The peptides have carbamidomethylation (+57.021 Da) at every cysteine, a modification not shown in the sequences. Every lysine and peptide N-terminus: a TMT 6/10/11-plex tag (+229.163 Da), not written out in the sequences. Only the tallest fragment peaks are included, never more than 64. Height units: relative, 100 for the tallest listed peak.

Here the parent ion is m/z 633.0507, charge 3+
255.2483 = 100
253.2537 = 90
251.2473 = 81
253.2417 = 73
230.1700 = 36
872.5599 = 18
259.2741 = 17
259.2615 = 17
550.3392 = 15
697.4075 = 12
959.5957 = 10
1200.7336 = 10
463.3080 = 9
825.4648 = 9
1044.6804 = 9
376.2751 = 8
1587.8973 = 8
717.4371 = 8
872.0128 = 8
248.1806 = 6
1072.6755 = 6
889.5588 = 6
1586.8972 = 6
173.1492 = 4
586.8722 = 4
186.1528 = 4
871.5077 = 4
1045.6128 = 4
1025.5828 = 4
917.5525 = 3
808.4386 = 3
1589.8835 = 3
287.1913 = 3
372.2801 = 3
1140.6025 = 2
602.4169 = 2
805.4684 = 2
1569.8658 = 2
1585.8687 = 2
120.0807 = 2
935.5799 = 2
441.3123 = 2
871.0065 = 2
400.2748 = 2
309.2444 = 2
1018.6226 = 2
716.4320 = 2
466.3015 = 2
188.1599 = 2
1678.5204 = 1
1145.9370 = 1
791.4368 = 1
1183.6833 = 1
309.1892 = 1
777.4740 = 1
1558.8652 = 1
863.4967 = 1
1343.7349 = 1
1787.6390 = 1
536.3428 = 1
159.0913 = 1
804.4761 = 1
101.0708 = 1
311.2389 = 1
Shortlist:
1. GLKDSLQFSSK: very high, 99%
Modified residues: only the fixed ones
Theoretical neutral mass: 1896.1289 Da
Precursor mass error: +0.7 ppm
Bond coverage: 10 of 10
Observed mass: 1896.130 Da
Residues whose order the peaks leave open: none
Assigned peaks:
immonium Q 101.0708
immonium F 120.0807
whole tag 230.1700
b1 287.1913
a2 372.2801
y1 376.2751
b2 400.2748
y2 463.3080
y3 550.3392
y4 697.4075
y5-17 808.4386
y5 825.4648
b4 872.5599
b5 959.5957
y7 1025.5828
a6 1044.6804
b6 1072.6755
y8 1140.6025
b7 1200.7336

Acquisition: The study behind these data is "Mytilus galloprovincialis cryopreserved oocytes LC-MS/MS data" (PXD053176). In terms of species, the sample is from Mytilus galloprovincialis. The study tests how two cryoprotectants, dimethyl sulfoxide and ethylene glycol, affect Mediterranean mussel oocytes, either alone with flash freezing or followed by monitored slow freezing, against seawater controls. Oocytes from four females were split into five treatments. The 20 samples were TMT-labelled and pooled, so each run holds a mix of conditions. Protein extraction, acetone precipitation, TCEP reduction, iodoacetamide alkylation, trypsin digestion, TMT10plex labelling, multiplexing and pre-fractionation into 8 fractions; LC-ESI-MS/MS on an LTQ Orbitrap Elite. Sample conditions: material: oocytes; multiplexed conditions: seawater control, DMSO 1.5 M, ethylene glycol 1.5 M, each cryoprotectant with flash freezing or monitored slow freezing; fraction: 7. Digestion protease: trypsin. Recorded on LTQ Orbitrap Elite.